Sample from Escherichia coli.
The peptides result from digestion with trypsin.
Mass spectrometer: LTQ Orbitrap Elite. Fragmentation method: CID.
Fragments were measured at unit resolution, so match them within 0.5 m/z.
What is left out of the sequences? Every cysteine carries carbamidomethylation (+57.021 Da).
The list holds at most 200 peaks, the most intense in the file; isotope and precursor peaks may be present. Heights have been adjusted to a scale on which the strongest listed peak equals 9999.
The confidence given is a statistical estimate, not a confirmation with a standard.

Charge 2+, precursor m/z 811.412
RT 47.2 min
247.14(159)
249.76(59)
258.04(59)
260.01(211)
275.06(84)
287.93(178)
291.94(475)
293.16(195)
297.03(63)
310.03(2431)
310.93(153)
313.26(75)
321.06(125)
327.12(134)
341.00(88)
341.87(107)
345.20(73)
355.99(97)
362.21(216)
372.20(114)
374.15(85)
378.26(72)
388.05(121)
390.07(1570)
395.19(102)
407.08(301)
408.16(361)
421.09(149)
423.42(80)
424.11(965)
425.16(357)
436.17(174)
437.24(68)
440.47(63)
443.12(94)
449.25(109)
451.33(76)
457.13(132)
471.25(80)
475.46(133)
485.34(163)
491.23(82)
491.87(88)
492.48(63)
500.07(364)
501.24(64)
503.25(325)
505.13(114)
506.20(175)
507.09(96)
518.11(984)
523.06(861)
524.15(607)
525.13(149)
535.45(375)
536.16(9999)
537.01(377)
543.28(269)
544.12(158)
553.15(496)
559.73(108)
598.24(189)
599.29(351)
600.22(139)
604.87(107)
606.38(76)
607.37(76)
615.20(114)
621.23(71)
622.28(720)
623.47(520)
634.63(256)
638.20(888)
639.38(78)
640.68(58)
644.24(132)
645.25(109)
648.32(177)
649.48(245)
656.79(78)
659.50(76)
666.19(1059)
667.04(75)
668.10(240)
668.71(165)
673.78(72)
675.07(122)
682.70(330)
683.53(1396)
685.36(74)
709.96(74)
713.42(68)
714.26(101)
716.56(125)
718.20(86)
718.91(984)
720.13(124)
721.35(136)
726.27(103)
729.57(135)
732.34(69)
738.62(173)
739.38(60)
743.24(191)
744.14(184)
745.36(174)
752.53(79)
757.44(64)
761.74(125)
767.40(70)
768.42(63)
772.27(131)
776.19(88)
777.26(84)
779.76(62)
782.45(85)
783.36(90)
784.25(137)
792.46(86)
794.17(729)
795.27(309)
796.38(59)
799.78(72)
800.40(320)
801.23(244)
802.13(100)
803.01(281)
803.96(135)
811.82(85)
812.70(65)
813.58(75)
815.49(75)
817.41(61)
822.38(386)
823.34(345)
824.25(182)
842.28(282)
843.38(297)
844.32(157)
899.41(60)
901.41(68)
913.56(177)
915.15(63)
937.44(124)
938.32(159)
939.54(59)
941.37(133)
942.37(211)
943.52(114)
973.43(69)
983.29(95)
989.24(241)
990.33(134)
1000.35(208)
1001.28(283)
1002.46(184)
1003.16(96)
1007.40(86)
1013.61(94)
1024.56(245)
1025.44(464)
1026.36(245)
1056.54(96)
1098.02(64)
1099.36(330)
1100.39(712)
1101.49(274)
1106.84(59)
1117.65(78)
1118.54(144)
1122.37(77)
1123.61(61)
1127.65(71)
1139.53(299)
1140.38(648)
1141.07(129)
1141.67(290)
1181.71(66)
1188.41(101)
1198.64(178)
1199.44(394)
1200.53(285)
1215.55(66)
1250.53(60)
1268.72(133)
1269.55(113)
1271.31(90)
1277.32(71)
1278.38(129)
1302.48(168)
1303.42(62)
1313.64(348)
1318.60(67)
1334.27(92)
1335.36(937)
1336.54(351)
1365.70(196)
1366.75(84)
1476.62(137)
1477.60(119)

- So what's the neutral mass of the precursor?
  Mass (neutral) 1620.809 Da, computed as (m/z − 1.00728) × 2.

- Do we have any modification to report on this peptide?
  No, there is none to report.

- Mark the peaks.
  y2 310.03
y3 424.11
y4 523.06
y5 622.28
y7 822.38
y9 1024.56
y10 1139.53
b8 800.40
b10 1000.35
b11 1099.36
y3-NH3 407.08
b7-NH3 668.10
y3 M+1 425.16

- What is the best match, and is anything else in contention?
  GEAPKDSDTVVVNYK
Confidence: 99%

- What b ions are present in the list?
  b8, b10 and b11.

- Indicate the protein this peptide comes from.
  FKBP-type peptidyl-prolyl cis-trans isomerase FkpA (fkpA, P65765), residues 158 to 172.